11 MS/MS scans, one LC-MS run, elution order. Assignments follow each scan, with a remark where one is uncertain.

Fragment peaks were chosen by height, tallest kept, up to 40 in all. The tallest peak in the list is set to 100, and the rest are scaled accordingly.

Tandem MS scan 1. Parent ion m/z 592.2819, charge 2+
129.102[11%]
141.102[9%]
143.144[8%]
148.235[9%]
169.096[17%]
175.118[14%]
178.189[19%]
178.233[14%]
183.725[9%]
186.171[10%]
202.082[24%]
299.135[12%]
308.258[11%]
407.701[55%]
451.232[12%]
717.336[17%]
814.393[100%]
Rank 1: SNPAPPESQEK
Confidence: 85%
Mods: none | Chemical formula: C49H78N14O20 | Backbone bonds with an ion: 4 of 10 | Termini: one end was not made by the enzyme
Ions assigned: 129.102 y_1-18; 141.102 internal PA-28; 169.096 internal PA; 202.082 b_2; 299.135 b_3; 407.701 y_7(2+); 717.336 y_6; 814.393 y_7

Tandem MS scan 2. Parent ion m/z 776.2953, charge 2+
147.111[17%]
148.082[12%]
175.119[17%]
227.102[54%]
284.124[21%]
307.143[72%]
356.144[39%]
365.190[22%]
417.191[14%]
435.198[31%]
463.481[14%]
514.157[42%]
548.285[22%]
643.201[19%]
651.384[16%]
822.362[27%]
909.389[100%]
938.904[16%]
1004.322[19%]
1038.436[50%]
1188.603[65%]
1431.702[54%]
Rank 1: C(pyrocam)SGPEESNC(cam)LQC(cam)K
Confidence: 70%
Ions assigned: 147.111 y_1; 227.102 internal PE; 284.124 internal GPE; 307.143 y_2; 356.144 internal PEE; 417.191 y_3-18; 435.198 y_3; 514.157 b_5; 548.285 y_4; 643.201 b_6; 822.362 y_6; 909.389 y_7; 1004.322 b_9; 1038.436 y_8

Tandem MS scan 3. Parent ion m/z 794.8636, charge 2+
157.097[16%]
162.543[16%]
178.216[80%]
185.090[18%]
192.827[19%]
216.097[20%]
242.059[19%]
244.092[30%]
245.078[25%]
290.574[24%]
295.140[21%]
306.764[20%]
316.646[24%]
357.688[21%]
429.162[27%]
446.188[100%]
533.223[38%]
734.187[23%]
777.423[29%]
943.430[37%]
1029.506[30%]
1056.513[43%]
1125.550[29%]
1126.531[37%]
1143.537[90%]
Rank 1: HYGLTEAGNISPSQD
Confidence: 60%
Ions assigned: 216.097 internal SQ; 244.092 y_2-18; 245.078 y_2-17; 429.162 y_4-17; 446.188 y_4; 533.223 y_5; 943.430 b_9; 1056.513 b_10; 1126.531 b_11-17; 1143.537 b_11

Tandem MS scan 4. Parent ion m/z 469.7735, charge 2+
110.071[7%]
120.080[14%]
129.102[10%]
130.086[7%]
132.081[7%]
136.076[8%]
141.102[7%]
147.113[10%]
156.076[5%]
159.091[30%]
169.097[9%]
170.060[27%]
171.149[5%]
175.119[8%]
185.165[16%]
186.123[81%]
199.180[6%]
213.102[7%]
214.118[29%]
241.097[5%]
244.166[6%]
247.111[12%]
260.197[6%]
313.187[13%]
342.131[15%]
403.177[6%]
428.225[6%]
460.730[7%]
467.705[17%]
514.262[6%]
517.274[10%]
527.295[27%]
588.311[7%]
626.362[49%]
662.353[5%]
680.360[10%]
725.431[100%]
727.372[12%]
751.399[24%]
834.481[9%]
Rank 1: NVVVVD(-h2o)GVR
Confidence: 85%
Mods: dehydration on D6 | Chemical formula: C41H71N13O12 | Backbone bonds with an ion: 5 of 8
Ions assigned: 175.119 y_1; 186.123 a_2; 214.118 b_2; 313.187 b_3; 428.225 y_4; 527.295 y_5; 626.362 y_6; 725.431 y_7

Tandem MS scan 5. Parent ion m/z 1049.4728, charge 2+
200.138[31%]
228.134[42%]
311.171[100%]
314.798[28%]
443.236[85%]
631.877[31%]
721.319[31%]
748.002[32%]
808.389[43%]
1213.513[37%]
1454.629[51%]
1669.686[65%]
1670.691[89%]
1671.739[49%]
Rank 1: NLTVSQNQSEEFYN(deam)GPNR
Confidence: 90%
Mods: deamidation on N14 | Chemical formula: C88H132N26O34 | Backbone bonds with an ion: 5 of 17
Ions assigned: 200.138 a_2; 228.134 b_2; 311.171 b_3-18; 443.236 y_4; 721.319 y_6; 1213.513 y_10; 1670.691 y_14

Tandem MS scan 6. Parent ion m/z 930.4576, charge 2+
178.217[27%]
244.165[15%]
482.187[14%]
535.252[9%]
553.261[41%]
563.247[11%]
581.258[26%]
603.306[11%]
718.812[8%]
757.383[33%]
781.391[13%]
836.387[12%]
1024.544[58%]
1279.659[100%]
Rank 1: PDDGPVPGTPGLPGSTGNPK
Confidence: 90%
Mods: none | Chemical formula: C80H126N22O29 | Backbone bonds with an ion: 6 of 19 | Termini: one end was not made by the enzyme
Ions assigned: 244.165 y_2; 482.187 b_5; 553.261 a_6; 563.247 b_6-18; 581.258 b_6; 603.306 y_6; 757.383 y_8; 836.387 b_9; 1024.544 y_11; 1279.659 y_14

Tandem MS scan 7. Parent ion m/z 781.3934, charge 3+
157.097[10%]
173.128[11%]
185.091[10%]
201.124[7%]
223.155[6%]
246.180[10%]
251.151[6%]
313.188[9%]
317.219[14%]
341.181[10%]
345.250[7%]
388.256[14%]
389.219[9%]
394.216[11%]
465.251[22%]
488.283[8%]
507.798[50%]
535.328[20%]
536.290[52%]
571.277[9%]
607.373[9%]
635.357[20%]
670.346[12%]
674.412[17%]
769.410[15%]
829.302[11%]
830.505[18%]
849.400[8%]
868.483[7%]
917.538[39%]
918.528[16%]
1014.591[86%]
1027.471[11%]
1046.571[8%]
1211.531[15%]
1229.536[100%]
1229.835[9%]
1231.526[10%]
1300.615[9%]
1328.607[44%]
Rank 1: VTTVASHTS(fo)DSDVPSGVTEVVVK
Confidence: 10%
Other contenders: VTTVAS(fo)HTSDSDVPSGVTEVVVK (10%); VTT(fo)VASHTSDSDVPSGVTEVVVK (5%); VTTVASHT(fo)SDSDVPSGVTEVVVK (5%)
The fragments leave the site open.
Ions assigned, assuming the first: 157.097 internal GV; 173.128 y_3(2+); 185.091 internal PS; 201.124 b_2; 246.180 y_2; 345.250 y_3; 507.798 y_10(2+); 571.277 internal PSGVTE; 674.412 y_6; 830.505 y_8; 917.538 y_9; 1014.591 y_10; 1027.471 b_10; 1211.531 b_12-18; 1229.536 b_12; 1300.615 a_13; 1328.607 b_13

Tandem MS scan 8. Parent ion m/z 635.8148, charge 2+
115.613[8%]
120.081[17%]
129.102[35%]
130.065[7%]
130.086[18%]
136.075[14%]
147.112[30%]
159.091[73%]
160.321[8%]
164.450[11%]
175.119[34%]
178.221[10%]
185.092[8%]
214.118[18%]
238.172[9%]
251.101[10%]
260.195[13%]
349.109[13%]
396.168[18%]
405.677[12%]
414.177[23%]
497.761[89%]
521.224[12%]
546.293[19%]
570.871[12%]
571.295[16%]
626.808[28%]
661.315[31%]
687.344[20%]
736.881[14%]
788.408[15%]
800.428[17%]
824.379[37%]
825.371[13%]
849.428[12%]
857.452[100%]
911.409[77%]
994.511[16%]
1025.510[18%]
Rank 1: EFHGLGD(-h2o)C(cam)IIK
Confidence: 85%
Mods: dehydration on D7 and carbamidomethylation on C8 | Chemical formula: C57H87N15O16S | Backbone bonds with an ion: 7 of 10
Ions assigned: 120.081 immonium F; 129.102 y_1-18; 130.086 y_1-17; 147.112 y_1; 260.195 y_2; 396.168 b_3-18; 414.177 b_3; 497.761 y_9(2+); 571.295 y_10(2+); 626.808 p-18(2+); 687.344 y_6; 800.428 y_7; 857.452 y_8; 994.511 y_9

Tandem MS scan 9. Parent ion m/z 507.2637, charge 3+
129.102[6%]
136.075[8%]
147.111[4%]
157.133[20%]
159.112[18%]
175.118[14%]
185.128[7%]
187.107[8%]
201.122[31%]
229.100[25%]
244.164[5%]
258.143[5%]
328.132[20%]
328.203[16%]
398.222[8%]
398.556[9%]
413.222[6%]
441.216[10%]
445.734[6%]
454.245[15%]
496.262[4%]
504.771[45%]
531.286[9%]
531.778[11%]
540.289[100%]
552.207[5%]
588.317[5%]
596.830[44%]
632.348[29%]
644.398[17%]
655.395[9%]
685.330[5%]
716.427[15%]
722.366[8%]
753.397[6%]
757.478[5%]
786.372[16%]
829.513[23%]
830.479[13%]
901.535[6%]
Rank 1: C(pyrocam)LALATHDNPLRR
Confidence: 75%
Ions assigned: 157.133 internal LA-28; 175.118 y_1; 185.128 internal LA; 229.100 a_2; 328.132 b_3; 328.203 y_5(2+); 398.222 y_10(3+); 398.556 y_10(3+) M+1; 413.222 a_4; 441.216 b_4; 445.734 y_7-17(2+); 454.245 y_7(2+); 496.262 y_8-17(2+); 504.771 y_8(2+); 531.286 y_9-18(2+); 531.778 y_9-17(2+); 540.289 y_9(2+); 588.317 y_10-17(2+); 596.830 y_10(2+); 632.348 y_11(2+); 655.395 y_5; 753.397 y_6-17

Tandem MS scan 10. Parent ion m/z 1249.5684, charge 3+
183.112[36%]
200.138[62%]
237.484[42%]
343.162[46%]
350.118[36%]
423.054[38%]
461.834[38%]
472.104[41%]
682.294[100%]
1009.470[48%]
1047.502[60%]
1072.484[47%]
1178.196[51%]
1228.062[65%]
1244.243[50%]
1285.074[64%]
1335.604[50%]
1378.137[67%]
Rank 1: QVDLC(cam)NYVSVNGATAHPHIEN(-nh3)DGTVYNIGNC(cam)FGK
Confidence: 30%
Ions assigned: 200.138 a_2; 343.162 b_3; 682.294 y_6; 1009.470 y_18(2+); 1072.484 y_9; 1228.062 y_23(2+); 1285.074 y_24(2+); 1378.137 y_26(2+)

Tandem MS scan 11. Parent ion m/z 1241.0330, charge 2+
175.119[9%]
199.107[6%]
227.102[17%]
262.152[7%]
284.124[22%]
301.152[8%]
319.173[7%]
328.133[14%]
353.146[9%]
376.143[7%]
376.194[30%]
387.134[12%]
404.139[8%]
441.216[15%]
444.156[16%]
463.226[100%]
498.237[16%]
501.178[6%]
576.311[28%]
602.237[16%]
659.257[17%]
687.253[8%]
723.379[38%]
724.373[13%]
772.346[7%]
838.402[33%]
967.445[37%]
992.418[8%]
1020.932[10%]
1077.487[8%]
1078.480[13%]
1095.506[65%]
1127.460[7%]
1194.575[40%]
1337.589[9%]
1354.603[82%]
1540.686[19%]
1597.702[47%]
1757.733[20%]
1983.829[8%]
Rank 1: C(pyrocam)LALGPEC(cam)GWC(cam)VQEDFISGGSR
Confidence: 70%
Ions assigned: 175.119 y_1; 199.107 internal PE-28; 227.102 internal PE; 262.152 y_2; 284.124 internal GPE; 319.173 y_3; 328.133 b_3; 376.194 y_4; 387.134 internal PEC(cam); 404.139 internal C(cam)GW; 441.216 b_4; 444.156 internal GPEC(cam); 463.226 y_5; 498.237 b_5; 576.311 y_6; 723.379 y_7; 838.402 y_8; 967.445 y_9; 992.418 y_17(2+); 1020.932 y_18(2+); 1078.480 y_10-17; 1095.506 y_10; 1127.460 b_10; 1194.575 y_11; 1337.589 y_12-17; 1354.603 y_12; 1540.686 y_13; 1597.702 y_14; 1757.733 y_15; 1983.829 y_17

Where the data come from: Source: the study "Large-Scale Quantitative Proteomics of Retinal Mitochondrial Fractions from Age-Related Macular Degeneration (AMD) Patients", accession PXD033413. Sample origin: Homo sapiens. The sample: material: retinal pigment epithelium, organelle-enriched fraction; clinical group: early AMD (Minnesota Grading System stage 2). Protein cleavage by trypsin. The spectra were recorded on Orbitrap Fusion Lumos.